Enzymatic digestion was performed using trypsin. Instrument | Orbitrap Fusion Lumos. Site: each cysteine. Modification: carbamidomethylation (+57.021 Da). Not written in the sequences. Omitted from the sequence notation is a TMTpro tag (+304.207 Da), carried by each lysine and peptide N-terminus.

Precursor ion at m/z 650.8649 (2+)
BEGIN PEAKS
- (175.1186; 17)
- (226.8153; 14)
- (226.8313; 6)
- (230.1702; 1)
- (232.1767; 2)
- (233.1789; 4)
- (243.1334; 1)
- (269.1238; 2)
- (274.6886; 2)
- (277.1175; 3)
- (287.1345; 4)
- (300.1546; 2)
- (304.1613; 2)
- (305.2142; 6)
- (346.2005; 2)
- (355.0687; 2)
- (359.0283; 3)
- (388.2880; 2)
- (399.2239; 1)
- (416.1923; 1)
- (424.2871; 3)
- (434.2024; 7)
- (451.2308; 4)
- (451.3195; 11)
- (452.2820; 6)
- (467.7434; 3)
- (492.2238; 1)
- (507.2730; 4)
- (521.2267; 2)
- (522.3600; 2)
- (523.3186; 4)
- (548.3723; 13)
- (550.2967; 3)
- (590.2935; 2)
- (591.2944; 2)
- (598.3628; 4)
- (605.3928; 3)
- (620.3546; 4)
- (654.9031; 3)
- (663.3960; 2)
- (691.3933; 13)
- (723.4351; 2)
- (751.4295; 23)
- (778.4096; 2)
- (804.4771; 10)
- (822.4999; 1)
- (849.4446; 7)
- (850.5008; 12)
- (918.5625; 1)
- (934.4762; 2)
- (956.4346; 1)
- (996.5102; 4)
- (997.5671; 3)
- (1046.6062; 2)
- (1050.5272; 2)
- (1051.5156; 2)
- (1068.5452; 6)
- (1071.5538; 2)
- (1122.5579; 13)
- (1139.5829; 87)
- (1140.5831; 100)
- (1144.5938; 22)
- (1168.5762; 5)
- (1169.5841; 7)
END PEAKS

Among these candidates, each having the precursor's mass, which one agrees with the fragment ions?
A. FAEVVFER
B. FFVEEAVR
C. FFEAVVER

The answer is FAEVVFER, option A. b and y ions that find a matching peak: 11 for A, 3 for B and 5 for C.

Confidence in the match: near certain
Labelled peaks:
y_1 175.1186
y_2-NH3 287.1345
y_2 304.1613
whole tag 305.2142
a_1 424.2871
y_3-NH3 434.2024
y_3 451.2308
b_1 452.2820
b_2 523.3186
y_4 550.2967
a_4 723.4351
b_4 751.4295
y_6 778.4096
a_5 822.4999
y_7 849.4446
b_5 850.5008
b_6 997.5671